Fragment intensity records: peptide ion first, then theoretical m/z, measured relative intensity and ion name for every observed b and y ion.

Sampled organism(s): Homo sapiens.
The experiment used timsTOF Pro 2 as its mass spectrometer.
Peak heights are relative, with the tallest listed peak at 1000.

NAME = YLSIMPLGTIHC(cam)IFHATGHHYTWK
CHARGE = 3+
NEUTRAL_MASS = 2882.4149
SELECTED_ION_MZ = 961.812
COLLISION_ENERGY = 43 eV
m/z	height	Annotation
277.155	279	b2+
364.187	256	b3+
434.240	291	y3+
477.271	304	b4+
608.311	279	b5+
692.831	310	y11++
818.448	329	b7+
829.388	234	y13++
871.421	256	y6+
892.455	275	b15++
897.918	256	y14++
927.973	459	b16++
954.460	313	y15++
1029.490	63	y8+
1033.494	165	y17++
1100.527	459	y9+
1138.563	1000	y19++
1204.083	307	y20++
1237.586	111	y10+
1276.122	32	b22++
1304.141	310	y22++

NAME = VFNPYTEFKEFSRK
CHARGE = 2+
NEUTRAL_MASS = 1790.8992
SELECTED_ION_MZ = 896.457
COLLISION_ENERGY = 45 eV
m/z	height	Annotation
361.187	1000	b3+
851.393	478	b7+
941.520	800	y7+
998.462	278	b8+
1070.563	348	y8+
1334.674	600	y10+
1431.727	557	y11+
1545.770	374	y12+

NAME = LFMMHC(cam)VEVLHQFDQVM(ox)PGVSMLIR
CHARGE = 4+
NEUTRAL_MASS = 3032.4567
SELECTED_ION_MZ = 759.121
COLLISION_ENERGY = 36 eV
m/z	height	Annotation
436.755	719	y8++
619.360	454	y5+
660.300	308	b5+
681.349	432	y12++
718.428	308	y6+
763.359	270	b12++
775.449	254	y7+
836.893	551	b13++
872.502	919	y8+
887.442	362	y15++
894.407	378	b14++
943.984	357	y16++
958.436	1000	b15++
1007.970	595	b16++
1019.538	141	y9+
1260.594	54	b10+

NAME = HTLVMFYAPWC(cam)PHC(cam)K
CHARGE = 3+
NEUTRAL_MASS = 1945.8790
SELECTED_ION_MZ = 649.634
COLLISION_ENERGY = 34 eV
m/z	height	Annotation
444.202	208	y3+
451.266	254	b4+
482.241	442	b8++
492.713	371	y7++
528.231	571	y8++
541.255	367	y4+
582.307	650	b5+
701.286	308	y5+
729.375	1000	b6+
798.351	188	y12++
887.365	296	y6+
892.439	337	b7+
963.476	688	b8+
984.418	413	y7+
1055.455	225	y8+
1218.518	38	y9+
1246.608	225	b10+
1496.627	46	y11+

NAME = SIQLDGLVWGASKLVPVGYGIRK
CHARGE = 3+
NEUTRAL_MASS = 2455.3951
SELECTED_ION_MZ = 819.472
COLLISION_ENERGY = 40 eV
m/z	height	Annotation
329.182	297	b3+
442.266	151	b4+
557.293	259	b5+
658.906	336	y12++
722.935	297	y14++
727.398	431	b7+
784.446	181	b15++
815.975	444	y15++
826.467	349	b8+
865.509	496	y16++
922.051	578	y17++
950.562	237	y18++
1008.075	375	y19++
1064.618	435	y20++
1069.568	220	b10+
1128.647	1000	y21++
1140.605	159	b11+
1355.732	315	b13+
1387.842	194	y13+

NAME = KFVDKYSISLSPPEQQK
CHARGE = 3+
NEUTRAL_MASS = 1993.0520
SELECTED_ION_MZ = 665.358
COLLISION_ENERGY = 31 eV
m/z	height	Annotation
363.693	581	y6++
491.274	515	b8++
534.790	712	b9++
618.361	323	b5+
629.325	377	y5+
634.848	317	b11++
726.378	323	y6+
796.422	473	b14++
813.410	1000	y7+
868.456	132	b7+
926.494	593	y8+
981.540	461	b8+
1013.526	581	y9+
1068.572	383	b9+
1181.656	377	b10+
1268.688	413	b11+

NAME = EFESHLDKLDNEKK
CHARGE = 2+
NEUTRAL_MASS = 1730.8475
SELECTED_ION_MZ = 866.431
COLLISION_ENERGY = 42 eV
m/z	height	Annotation
630.252	250	b5+
743.336	276	b6+
858.363	569	b7+
874.499	1000	y7+
989.526	638	y8+
1102.610	431	y9+
1239.669	655	y10+

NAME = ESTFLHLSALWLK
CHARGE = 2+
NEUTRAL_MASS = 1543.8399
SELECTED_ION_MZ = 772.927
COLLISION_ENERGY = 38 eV
m/z	height	Annotation
446.276	831	y3+
465.198	153	b4+
559.360	629	y4+
578.282	597	b5+
630.397	460	y5+
715.341	492	b6+
717.429	541	y6+
828.425	202	b7+
830.513	524	y7+
915.457	403	b8+
967.572	1000	y8+
986.494	379	b9+
1080.656	347	y9+
1099.578	153	b10+
1285.658	492	b11+
1398.742	500	b12+

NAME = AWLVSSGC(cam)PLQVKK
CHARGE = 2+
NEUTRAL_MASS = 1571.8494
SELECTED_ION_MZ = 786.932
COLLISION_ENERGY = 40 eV
m/z	height	Annotation
470.276	520	b4+
557.308	686	b5+
712.472	294	y6+
872.502	480	y7+
929.524	1000	y8+
1016.556	382	y9+
1103.588	706	y10+

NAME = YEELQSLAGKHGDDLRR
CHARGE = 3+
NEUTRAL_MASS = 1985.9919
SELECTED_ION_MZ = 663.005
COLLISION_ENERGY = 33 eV
m/z	height	Annotation
293.113	339	b2+
422.156	305	b3+
527.281	203	y9++
535.240	211	b4+
562.800	187	y10++
619.342	389	y11++
657.328	284	b12++
662.858	1000	y12++
663.298	363	b5+
726.887	752	y13++
750.330	142	b6+
783.429	471	y14++
847.950	526	y15++
863.415	118	b7+
906.947	284	b16++
912.472	211	y16++
934.452	116	b8+
1053.555	155	y9+

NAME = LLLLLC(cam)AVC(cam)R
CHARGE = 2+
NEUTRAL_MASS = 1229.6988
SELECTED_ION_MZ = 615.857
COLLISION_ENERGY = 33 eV
m/z	height	Annotation
340.259	814	b3+
665.286	825	y5+
778.370	660	y6+
891.454	887	y7+
1004.538	1000	y8+